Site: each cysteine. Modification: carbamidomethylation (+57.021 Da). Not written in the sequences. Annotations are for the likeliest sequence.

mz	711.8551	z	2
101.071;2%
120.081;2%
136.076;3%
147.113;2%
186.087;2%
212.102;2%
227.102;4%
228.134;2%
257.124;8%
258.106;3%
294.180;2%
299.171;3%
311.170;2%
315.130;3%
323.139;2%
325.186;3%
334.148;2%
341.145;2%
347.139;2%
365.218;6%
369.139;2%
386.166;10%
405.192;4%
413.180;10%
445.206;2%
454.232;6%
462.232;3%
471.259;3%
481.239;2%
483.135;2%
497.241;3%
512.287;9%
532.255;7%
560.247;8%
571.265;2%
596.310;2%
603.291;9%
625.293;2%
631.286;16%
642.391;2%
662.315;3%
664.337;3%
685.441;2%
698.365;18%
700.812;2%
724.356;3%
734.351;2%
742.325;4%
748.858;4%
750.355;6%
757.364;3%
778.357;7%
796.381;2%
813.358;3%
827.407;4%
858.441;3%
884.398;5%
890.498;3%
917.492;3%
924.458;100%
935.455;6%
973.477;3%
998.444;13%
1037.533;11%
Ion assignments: 147.113: y1 +K | 294.180: y2 +F | 365.218: y3 +A | 512.287: y4 +F | 698.365: y5 +W | 827.407: y6 +E | 924.458: y7 +P | 257.124: b3 +AGQ | 386.166: b4 +E | 369.139: b4-NH3 | 481.239: b5-H2O | 101.071: a2 | 186.087: internal-GQ | 227.102: internal-PE | 258.106: internal-QE | 315.130: internal-GQE | 405.192: internal-WFA | 413.180: internal-PEW | 560.247: internal-PEWF | 631.286: internal-PEWFA | 778.357: internal-PEWFAF | 120.081: F immonium
Rank 1: AGQEIPEWFAFK
How sure: 0.99
Close rivals: none close
Monoisotopic mass: 1421.6980 Da
Precursor mass error: -1.6 ppm
Neutral mass: 1421.696 Da
Order not fixed by the main ion series: A1-Q3

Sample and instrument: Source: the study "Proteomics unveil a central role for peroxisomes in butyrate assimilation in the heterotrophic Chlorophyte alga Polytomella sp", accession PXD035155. Taxonomy: Polytomella sp. SAG 198.80. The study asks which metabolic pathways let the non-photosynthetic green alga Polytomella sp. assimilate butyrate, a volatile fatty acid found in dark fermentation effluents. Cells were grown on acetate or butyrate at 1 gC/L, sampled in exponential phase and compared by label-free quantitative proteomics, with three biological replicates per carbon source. Sample details: strain: SAG 198.80; material: cells; medium: HAP medium with acetate (1 gC/L); time: exponential growth phase. Digested with trypsin. The peptides were measured on Q Exactive HF.